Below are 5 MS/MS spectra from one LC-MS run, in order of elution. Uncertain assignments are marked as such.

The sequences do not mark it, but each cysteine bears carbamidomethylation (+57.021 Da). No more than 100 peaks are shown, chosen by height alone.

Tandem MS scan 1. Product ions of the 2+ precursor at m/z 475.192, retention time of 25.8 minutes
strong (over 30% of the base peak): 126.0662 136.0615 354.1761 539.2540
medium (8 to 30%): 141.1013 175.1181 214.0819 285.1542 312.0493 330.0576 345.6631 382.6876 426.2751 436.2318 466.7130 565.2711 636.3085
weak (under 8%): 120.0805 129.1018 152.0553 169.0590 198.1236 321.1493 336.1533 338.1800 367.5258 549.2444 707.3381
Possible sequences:
- SGS[Phospho]VSNYR (firm)
Formula: C35H57N12O17P | Monoisotopic mass: 948.3702 Da | Matched intensity: 39% | Bonds covered: 3 of 7 | Neutral mass: 948.369 Da
Assigned peaks: [(175.1181, "y1"), (214.0819, "b3-H3PO4"), (338.1800, "y2"), (354.1761, "y6-H3PO4^2+"), (382.6876, "y7-H3PO4^2+"), (539.2540, "y4"), (707.3381, "y6-H3PO4")]

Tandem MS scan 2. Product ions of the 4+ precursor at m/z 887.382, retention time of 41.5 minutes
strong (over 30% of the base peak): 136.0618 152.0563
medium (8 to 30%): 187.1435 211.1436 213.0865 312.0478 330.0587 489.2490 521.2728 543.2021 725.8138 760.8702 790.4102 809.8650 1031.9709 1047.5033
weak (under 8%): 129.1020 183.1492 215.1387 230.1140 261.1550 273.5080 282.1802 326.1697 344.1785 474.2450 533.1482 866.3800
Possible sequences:
- TLETQPLAPDCCPSDQDPAPAHPSPHAS[Phospho]PMNK (tentative)
- TLETQPLAPDCCPSDQDPAPAHPS[Phospho]PHASPMNK (tentative)
These differ only in where the modification sits.
Neutral mass: 3545.499 Da
Assigned peaks (first sequence): [(129.1020, "y1-H2O"), (187.1435, "a2"), (215.1387, "b2"), (261.1550, "y2"), (282.1802, "int(PLA)"), (326.1697, "b3-H2O"), (344.1785, "b3"), (474.2450, "int(PAPAH)"), (489.2490, "y4"), (533.1482, "int(PDCC)"), (543.2021, "int(PSDQD)"), (725.8138, "y13^2+"), (760.8702, "y15-H3PO4^2+"), (809.8650, "y15^2+"), (1031.9709, "y20-H3PO4^2+"), (1047.5033, "y10-H3PO4")]

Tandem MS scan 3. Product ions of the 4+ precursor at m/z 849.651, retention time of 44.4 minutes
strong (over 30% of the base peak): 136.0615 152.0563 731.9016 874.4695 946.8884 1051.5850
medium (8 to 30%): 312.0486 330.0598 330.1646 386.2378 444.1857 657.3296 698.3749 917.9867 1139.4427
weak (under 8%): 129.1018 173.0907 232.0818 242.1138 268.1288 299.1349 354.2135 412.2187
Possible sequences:
- ATS[Phospho]PLCTSTASMVSSSPSTPSNIPQKPSQPAAK (tentative)
- ATSPLCTS[Phospho]TASMVSSSPSTPSNIPQKPSQPAAK (speculative)
- ATSPLCTSTAS[Phospho]MVSSSPSTPSNIPQKPSQPAAK (speculative)
- ATSPLCTSTASMVS[Phospho]SSPSTPSNIPQKPSQPAAK (speculative)
These differ only in where the modification sits.
Neutral mass: 3394.575 Da
Assigned peaks (first sequence): [(129.1018, "y1-H2O"), (173.0907, "b2"), (242.1138, "b3-H3PO4"), (299.1349, "int(PSN)"), (354.2135, "int(PQK)"), (386.2378, "y4"), (412.2187, "int(PSNI)"), (698.3749, "y7"), (731.9016, "y14^2+"), (874.4695, "y17^2+"), (917.9867, "y18^2+"), (1051.5850, "y10"), (1139.4427, "b11-H2O")]

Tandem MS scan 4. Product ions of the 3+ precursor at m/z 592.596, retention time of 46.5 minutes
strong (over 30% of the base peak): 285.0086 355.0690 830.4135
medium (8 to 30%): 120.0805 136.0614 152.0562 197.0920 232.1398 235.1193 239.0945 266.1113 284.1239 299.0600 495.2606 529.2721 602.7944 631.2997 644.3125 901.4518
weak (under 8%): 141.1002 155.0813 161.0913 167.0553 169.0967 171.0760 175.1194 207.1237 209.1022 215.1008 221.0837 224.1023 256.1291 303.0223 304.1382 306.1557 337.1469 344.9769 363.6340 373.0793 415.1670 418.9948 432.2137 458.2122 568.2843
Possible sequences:
- [Acetyl]-ATSATS[Phospho]PHAPGFPAEGR (good)
Formula: C73H111N22O28P | Monoisotopic mass: 1774.7676 Da | Matched intensity: 38% | Bonds covered: 7 of 16 | Neutral mass: 1774.766 Da
Assigned peaks: [(120.0805, "immonium F"), (175.1194, "y1"), (197.0920, "b2-H2O"), (215.1008, "b2"), (232.1398, "y2"), (284.1239, "b3-H2O"), (306.1557, "int(PHA)"), (529.2721, "y5"), (568.2843, "y11^2+"), (602.7944, "y12-H3PO4^2+"), (830.4135, "y8"), (901.4518, "y9")]

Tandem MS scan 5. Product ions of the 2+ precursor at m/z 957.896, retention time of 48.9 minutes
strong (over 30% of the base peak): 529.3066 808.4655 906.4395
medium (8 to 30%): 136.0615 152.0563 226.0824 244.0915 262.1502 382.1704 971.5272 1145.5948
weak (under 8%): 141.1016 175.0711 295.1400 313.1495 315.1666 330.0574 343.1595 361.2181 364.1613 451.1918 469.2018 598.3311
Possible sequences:
- SSS[Phospho]VGSSSSYPIS[Phospho]PAVSR (tentative)
- SSSVGSS[Phospho]SSYPIS[Phospho]PAVSR (speculative)
- SSSVGS[Phospho]SSSYPIS[Phospho]PAVSR (speculative)
These differ only in where the modification sits.
Neutral mass: 1913.777 Da
Assigned peaks (first sequence): [(175.0711, "b2"), (244.0915, "b3-H3PO4"), (262.1502, "y2"), (343.1595, "b4-H3PO4"), (361.2181, "y3"), (529.3066, "y5"), (598.3311, "y6-H3PO4"), (808.4655, "y8-H3PO4"), (906.4395, "y8"), (971.5272, "y9-H3PO4"), (1145.5948, "y11-H3PO4")]

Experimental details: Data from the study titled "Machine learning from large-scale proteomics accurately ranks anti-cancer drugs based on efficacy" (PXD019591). Taxonomy: Homo sapiens. Sample details: material: cancer cell line. Protease used: trypsin. The experiment used Q Exactive Plus as its mass spectrometer.